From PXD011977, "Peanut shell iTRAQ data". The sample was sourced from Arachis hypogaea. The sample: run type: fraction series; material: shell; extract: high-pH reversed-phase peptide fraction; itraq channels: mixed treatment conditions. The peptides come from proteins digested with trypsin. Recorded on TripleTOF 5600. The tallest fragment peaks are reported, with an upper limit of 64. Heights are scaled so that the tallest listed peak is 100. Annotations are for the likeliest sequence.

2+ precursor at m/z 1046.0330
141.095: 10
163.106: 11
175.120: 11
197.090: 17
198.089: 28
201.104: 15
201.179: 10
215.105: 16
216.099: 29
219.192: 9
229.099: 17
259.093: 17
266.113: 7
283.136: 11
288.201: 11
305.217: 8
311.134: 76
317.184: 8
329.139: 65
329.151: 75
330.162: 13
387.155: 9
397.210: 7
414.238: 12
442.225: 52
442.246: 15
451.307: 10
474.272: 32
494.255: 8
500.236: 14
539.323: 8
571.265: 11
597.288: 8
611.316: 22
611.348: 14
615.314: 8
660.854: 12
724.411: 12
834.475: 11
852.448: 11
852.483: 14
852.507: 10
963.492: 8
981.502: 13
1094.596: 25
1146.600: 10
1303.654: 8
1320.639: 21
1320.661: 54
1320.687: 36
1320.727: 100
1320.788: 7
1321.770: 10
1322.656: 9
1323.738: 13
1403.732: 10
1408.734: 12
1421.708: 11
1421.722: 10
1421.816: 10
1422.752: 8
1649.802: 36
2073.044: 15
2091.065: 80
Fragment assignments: y1 +R (175.12); y2 +I (288.20); y4 +GE (474.27); y5 +H (611.32); y6 +I (724.41); y7 +Q (852.48); y8 +E (981.50); y9 +L (1094.60); y11 +PE (1320.69); y11²⁺ (660.85); y12 +T (1421.72); y14 +PM (1649.80); b2 +(ac)-AT (215.11); b3 +N (329.15); b4 +L (442.23); y8-H2O (963.49); y11-NH3 (1303.65); y12-H2O (1403.73); b2-H2O (197.09); b3-H2O (311.13); a4 (414.24); precursor (2091.07); ELEQ internal (500.24); PELEQ internal (597.29)
Best hit: (ac)-ATNLPMTPELEQIHGEIR (near certain)
Modified residues: acetylation on the N-terminus
Monoisotopic mass: 2090.0466 Da
Mass error: +2.3 ppm
Bonds covered: 13 of 17
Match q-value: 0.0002
Measured neutral mass: 2090.051 Da